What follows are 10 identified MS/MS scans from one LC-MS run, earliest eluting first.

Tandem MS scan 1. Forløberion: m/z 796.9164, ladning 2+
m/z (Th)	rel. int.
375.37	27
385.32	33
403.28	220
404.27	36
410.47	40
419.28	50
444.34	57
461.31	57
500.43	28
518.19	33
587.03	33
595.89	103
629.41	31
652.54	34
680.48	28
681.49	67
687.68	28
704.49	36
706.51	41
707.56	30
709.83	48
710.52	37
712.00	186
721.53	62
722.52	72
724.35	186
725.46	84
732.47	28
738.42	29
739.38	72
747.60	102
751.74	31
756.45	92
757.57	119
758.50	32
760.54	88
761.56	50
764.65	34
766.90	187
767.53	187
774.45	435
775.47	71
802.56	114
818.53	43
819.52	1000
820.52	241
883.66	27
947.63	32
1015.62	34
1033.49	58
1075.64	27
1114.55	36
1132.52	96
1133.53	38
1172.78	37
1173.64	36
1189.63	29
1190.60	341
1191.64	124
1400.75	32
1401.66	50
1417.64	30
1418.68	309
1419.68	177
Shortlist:
1) [iTRAQ8plex]-RVSGDGAQDLDR (99%)
Fragment assignments: y3-H2O 385.32 | y3 403.28 | y3 isotope 404.27 | b1 461.31 | y4 518.19 | b9++ 595.89 | b3-H2O 629.41 | b4 704.49 | y7-H2O 756.45 | y7 774.45 | y7 isotope 775.47 | b5-NH3 802.56 | b5 819.52 | b5 isotope 820.52 | b7 947.63 | y10 1033.49 | b8 1075.64 | y11-H2O 1114.55 | y11 1132.52 | y11 isotope 1133.53 | b9 1190.60 | b9 isotope 1191.64 | b11-H2O 1400.75 | b11-NH3 1401.66 | b11 1418.68 | b11 isotope 1419.68

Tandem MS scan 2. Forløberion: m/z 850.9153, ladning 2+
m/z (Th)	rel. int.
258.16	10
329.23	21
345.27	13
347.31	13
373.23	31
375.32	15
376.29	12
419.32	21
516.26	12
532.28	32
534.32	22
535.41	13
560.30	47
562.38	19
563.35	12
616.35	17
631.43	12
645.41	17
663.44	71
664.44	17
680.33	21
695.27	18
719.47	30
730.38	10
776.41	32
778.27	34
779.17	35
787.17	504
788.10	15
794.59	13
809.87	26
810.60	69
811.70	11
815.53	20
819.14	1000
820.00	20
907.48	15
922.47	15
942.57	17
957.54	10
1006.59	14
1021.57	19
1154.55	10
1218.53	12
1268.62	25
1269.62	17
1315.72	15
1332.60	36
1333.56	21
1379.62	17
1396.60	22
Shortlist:
1) [iTRAQ8plex]-NM[Oxidation]EVQVTQEM[Oxidation]R (90%)
Fragment assignments: b1 419.32 | y5-NH3 663.44 | y5-NH3 isotope 664.44 | y5 680.33 | b4-H2O 776.41 | b5 922.47 | b6 1021.57

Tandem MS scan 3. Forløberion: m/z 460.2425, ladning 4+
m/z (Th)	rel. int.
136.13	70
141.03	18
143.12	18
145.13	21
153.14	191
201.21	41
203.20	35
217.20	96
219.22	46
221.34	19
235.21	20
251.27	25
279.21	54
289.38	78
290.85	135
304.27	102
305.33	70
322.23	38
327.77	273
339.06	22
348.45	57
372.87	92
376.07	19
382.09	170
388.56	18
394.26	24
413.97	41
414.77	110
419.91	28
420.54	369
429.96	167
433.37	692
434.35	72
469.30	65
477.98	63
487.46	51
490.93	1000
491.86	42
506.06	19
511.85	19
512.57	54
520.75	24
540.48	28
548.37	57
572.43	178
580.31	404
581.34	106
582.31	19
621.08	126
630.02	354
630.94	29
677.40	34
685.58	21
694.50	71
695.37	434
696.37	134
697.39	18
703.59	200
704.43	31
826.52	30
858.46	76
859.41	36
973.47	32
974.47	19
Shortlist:
1) [iTRAQ8plex]-QK[iTRAQ8plex]DYDFEER (99%)
Fragment assignments: Y immonium 136.13 | y3++ or b1++ 217.20 | y4++ 290.85 | y2 304.27 | y5++ 348.45 | y6++ 429.96 | b1 or y3 433.37 | y7++ 487.46 | b3++ 490.93 | b4++ 572.43 | y4 580.31 | y4 isotope 581.34 | b5-H2O++ 621.08 | b5++ 630.02 | y5-H2O 677.40 | y5 695.37 | y5 isotope 696.37 | y8++ or b6++ 703.59 | y6 858.46 | y6 isotope 859.41 | y7 973.47 | y7 isotope 974.47

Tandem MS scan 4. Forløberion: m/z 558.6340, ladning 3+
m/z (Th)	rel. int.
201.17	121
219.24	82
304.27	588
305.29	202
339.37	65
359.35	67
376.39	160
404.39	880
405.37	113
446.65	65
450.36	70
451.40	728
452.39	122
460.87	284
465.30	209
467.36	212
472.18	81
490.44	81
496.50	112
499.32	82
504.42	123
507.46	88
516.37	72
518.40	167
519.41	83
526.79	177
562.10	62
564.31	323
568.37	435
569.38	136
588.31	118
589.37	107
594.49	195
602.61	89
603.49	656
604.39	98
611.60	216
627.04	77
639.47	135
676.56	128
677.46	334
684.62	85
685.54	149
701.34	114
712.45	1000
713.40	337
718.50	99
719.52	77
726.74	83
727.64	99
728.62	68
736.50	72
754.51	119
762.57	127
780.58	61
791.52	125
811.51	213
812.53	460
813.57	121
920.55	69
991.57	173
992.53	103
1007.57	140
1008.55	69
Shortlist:
1) [iTRAQ8plex]-C[Carbamidomethyl]VLNEDSTK[iTRAQ8plex] (90%)
Fragment assignments: b3++ 339.37 | y1 451.40 | y1 isotope 452.39 | b5++ 460.87 | b1 465.30 | y6-H2O++ 490.44 | y6++ 499.32 | b6++ 518.40 | b7++ 562.10 | b2 564.31 | b8-H2O++ 603.49 | y3 639.47 | b3 677.46 | y4-H2O 736.50 | y4 754.51 | b4 791.52 | b5 920.55

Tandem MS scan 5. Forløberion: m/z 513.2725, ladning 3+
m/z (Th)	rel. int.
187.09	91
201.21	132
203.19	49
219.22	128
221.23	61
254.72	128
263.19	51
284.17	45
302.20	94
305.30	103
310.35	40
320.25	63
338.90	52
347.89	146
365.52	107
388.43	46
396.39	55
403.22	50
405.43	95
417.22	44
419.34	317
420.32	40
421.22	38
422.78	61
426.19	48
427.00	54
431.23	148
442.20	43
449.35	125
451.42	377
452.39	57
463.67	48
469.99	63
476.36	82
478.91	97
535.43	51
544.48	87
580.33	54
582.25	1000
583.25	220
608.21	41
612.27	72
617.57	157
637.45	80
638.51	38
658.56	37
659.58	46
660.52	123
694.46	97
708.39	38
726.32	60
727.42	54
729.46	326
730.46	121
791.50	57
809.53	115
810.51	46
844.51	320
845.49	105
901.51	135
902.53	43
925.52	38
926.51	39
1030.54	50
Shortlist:
1) [iTRAQ8plex]-NYFDGEGK[iTRAQ8plex] (99%)
Fragment assignments: y2++ 254.72 | y4++ 347.89 | b3++ 365.52 | y5++ 405.43 | b1 419.34 | b1 isotope 420.32 | b4++ 422.78 | y1 451.42 | y1 isotope 452.39 | y6++ 478.91 | b7++ 544.48 | b2 582.25 | b2 isotope 583.25 | y3 637.45 | y3 isotope 638.51 | y4 694.46 | b3 729.46 | b3 isotope 730.46 | y5-H2O 791.50 | y5 809.53 | y5 isotope 810.51 | b4 844.51 | b4 isotope 845.49 | b5 901.51 | b5 isotope 902.53 | b6 1030.54

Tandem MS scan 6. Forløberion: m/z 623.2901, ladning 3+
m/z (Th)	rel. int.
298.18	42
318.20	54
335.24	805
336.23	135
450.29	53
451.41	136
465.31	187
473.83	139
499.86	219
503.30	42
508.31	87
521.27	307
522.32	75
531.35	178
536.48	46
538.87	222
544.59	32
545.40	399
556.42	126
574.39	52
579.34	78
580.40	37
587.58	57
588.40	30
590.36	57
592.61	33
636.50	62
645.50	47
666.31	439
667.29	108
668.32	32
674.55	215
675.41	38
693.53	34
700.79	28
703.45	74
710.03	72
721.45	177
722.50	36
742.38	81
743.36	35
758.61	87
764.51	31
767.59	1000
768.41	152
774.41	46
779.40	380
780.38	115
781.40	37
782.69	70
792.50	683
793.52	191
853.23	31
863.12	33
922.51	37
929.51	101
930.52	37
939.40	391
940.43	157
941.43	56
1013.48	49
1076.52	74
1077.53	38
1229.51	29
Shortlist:
1) [iTRAQ8plex]-TDSLAHC[Carbamidomethyl]ISEDC[Carbamidomethyl]R (99%)
Fragment assignments: y2-NH3 318.20 | y2 335.24 | y3 450.29 | b6++ 465.31 | b2-H2O 503.30 | b2 521.27 | b2 isotope 522.32 | y8++ 538.87 | b7++ 545.40 | y9++ 574.39 | y4 579.34 | b3-H2O 590.36 | b9++ 645.50 | y5 666.31 | y5 isotope 667.29 | y11++ 674.55 | b4-H2O 703.45 | b10++ 710.03 | b4 721.45 | b4 isotope 722.50 | b11-H2O++ 758.61 | a5 764.51 | b11++ 767.59 | b5-H2O 774.41 | y6 779.40 | y6 isotope 780.38 | b5 792.50 | b5 isotope 793.52 | b6 929.51 | b6 isotope 930.52 | y7 939.40 | y7 isotope 940.43 | y8 1076.52 | y8 isotope 1077.53

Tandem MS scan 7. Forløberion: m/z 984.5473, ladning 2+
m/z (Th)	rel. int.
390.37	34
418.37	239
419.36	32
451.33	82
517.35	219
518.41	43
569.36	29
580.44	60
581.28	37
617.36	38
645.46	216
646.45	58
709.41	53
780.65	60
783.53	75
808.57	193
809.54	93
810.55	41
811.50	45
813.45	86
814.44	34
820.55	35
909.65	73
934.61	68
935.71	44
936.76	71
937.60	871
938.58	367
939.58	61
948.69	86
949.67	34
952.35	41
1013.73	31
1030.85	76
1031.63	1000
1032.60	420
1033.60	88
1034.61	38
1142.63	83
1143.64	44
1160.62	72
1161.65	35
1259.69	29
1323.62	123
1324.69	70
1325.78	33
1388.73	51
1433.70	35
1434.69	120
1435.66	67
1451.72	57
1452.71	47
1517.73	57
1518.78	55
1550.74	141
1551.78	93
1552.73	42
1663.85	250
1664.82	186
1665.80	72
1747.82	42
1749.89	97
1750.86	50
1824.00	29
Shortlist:
1) [iTRAQ8plex]-LVQYEPPQEEK[iTRAQ8plex] (99%)
Fragment assignments: a1 390.37 | b1 418.37 | b1 isotope 419.36 | y1 451.33 | b2 517.35 | b2 isotope 518.41 | y2 580.44 | a3 617.36 | b3 645.46 | b3 isotope 646.45 | y3 709.41 | a4 780.65 | b4 808.57 | b4 isotope 809.54 | y4-NH3 820.55 | a5 909.65 | y5 934.61 | y5 isotope 935.71 | b5 937.60 | b5 isotope 938.58 | y6-H2O 1013.73 | y6 1031.63 | y6 isotope 1032.60 | b6 1034.61 | y7-H2O 1142.63 | y7 1160.62 | y7 isotope 1161.65 | b8 1259.69 | y8 1323.62 | y8 isotope 1324.69 | b9 1388.73 | y9-H2O 1433.70 | y9-NH3 1434.69 | y9-NH3 isotope 1435.66 | y9 1451.72 | y9 isotope 1452.71 | b10 1517.73 | b10 isotope 1518.78 | y10 1550.74 | y10 isotope 1551.78

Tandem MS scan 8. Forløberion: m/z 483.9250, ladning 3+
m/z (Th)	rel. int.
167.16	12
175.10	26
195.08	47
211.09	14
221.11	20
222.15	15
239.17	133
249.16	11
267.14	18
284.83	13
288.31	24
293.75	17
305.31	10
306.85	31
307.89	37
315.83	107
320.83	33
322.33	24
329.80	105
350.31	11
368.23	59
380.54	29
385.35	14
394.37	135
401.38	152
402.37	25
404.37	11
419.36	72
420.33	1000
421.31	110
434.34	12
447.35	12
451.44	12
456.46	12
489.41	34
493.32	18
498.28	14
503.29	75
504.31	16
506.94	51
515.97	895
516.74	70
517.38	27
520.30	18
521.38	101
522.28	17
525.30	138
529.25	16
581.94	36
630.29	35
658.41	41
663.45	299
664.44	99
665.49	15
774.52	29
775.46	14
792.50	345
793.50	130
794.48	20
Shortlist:
1) [iTRAQ8plex]-DTHEFDLLR (99%)
Fragment assignments: y1 175.10 | y2 288.31 | b3++ 329.80 | b4++ 394.37 | y3 401.38 | y3 isotope 402.37 | b1 420.33 | b1 isotope 421.31 | b2-H2O 503.29 | b2-H2O isotope 504.31 | y8-H2O++ 506.94 | y8++ 515.97 | b2 521.38 | b2 isotope 522.28 | b6++ 525.30 | b7++ 581.94 | b3 658.41 | y5 663.45 | y5 isotope 664.44 | y6-H2O 774.52 | y6-H2O isotope 775.46 | y6 792.50 | y6 isotope 793.50

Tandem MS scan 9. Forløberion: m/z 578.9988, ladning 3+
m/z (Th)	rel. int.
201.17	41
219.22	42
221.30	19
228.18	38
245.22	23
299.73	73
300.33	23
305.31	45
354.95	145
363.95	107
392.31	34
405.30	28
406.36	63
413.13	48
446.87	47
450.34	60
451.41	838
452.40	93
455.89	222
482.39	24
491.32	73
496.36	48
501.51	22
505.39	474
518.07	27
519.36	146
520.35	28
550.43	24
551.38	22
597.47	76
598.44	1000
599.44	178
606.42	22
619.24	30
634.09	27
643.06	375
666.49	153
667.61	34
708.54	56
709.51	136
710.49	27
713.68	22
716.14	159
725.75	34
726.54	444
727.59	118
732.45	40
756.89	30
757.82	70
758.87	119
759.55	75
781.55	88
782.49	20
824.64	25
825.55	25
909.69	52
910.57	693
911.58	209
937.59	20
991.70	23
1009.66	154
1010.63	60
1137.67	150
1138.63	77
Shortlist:
1) [iTRAQ8plex]-TLFDEVQFK[iTRAQ8plex] (99%)
Fragment assignments: y2++ 299.73 | y3++ 363.95 | b1 406.36 | y1 451.41 | y1 isotope 452.40 | b5++ 455.89 | b6-H2O++ 496.36 | b6++ 505.39 | b2 519.36 | b2 isotope 520.35 | y2 598.44 | y2 isotope 599.44 | b8++ 643.06 | b3 666.49 | b3 isotope 667.61 | y3-H2O 708.54 | y3-NH3 709.51 | y3-NH3 isotope 710.49 | y3 726.54 | y3 isotope 727.59 | b4 781.55 | b4 isotope 782.49 | b5 910.57 | b5 isotope 911.58 | y5-NH3 937.59 | b6 1009.66 | b6 isotope 1010.63 | b7 1137.67 | b7 isotope 1138.63

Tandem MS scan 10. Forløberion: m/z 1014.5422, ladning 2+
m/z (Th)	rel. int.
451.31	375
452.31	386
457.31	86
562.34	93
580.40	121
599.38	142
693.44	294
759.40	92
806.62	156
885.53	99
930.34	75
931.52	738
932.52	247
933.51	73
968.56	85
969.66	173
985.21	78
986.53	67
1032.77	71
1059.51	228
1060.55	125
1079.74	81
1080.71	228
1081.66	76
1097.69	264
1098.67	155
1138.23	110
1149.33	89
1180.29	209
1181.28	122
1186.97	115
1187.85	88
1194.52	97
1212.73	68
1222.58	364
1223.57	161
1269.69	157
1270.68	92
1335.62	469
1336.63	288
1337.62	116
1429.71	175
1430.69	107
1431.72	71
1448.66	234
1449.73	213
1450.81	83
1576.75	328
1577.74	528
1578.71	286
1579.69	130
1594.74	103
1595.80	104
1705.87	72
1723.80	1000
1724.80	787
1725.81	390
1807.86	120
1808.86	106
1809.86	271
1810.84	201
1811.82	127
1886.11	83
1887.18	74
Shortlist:
1) [iTRAQ8plex]-FFC[Carbamidomethyl]GDQYILEK[iTRAQ8plex] (99%)
Fragment assignments: y1 451.31 | b1 452.31 | y2-H2O 562.34 | y2 580.40 | b2 599.38 | y3 693.44 | b3 759.40 | y4 806.62 | b5 931.52 | b5 isotope 932.52 | y5 969.66 | b6 1059.51 | b6 isotope 1060.55 | y6-H2O 1079.74 | y6-NH3 1080.71 | y6-NH3 isotope 1081.66 | y6 1097.69 | y6 isotope 1098.67 | y7 1212.73 | b7 1222.58 | b7 isotope 1223.57 | y8 1269.69 | y8 isotope 1270.68 | b8 1335.62 | b8 isotope 1336.63 | y9 1429.71 | b9 1448.66 | b9 isotope 1449.73 | y10 1576.75 | b10 1577.74 | b10 isotope 1578.71

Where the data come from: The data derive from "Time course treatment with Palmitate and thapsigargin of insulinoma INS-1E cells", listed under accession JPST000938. The sample material stems from Rattus rattus. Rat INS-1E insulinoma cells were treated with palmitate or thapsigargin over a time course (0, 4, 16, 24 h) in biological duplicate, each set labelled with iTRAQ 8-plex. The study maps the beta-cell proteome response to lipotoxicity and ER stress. Digestion of the proteins employed trypsin. The peptide ions were fragmented by CID; the mass spectrometer was LTQ Orbitrap Velos. Fragment masses are of low resolution, good to about 0.5 m/z.